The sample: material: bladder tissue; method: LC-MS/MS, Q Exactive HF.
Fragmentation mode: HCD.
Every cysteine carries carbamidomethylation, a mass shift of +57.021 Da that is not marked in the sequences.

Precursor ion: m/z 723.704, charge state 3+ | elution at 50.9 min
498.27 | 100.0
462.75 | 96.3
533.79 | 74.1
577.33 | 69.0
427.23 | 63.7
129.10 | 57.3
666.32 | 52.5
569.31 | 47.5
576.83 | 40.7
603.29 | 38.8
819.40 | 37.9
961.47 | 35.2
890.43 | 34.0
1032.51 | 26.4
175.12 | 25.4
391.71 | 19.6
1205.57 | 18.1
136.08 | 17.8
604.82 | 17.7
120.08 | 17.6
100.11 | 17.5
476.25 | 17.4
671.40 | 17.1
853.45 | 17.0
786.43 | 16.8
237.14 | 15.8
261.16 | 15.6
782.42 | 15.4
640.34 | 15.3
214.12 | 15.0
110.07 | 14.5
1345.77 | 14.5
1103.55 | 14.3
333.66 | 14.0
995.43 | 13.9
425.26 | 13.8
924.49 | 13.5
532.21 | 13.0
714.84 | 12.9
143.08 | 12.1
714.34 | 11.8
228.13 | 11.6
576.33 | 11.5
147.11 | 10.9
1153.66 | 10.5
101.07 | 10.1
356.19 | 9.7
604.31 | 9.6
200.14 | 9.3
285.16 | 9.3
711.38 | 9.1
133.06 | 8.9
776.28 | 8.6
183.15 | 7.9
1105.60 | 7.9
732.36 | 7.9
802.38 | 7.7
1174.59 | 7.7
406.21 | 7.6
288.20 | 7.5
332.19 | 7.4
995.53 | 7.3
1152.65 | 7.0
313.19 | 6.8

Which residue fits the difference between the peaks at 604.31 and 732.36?
Here the gap is 128.05, a match for glutamine (Q) with its residue mass of 128.06.

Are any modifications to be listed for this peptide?
None.

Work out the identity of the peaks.
Q immonium	101.07
y1	133.06
internal AAA	214.12
y2	261.16
internal AAAA	285.16
b3	313.19
y3	332.19
y5	476.25
b5	569.31
y6	604.31
b6	640.34
b7	711.38
y7	732.36
b8	782.42
y8-NH3	802.38
y8	819.40
b9	853.45
y9	890.43
b10	924.49
y10	961.47
b11	995.53
y11	1032.51
y12	1103.55
y13	1174.59

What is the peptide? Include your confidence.
LAQQQAAAAAAAAAAASQQGSAKN (prob. 99%)

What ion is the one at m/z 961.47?
The ion observed at m/z 961.47 is y10. It represents the last 10 residues (AASQQGSAKN), charge 1+.

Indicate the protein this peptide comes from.
F-box-like/WD repeat-containing protein TBL1XR1 (TBL1XR1, Q9BZK7), residues 103 to 126.

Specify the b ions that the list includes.
b3, b5, b6, b7, b8, b9, b10 and b11.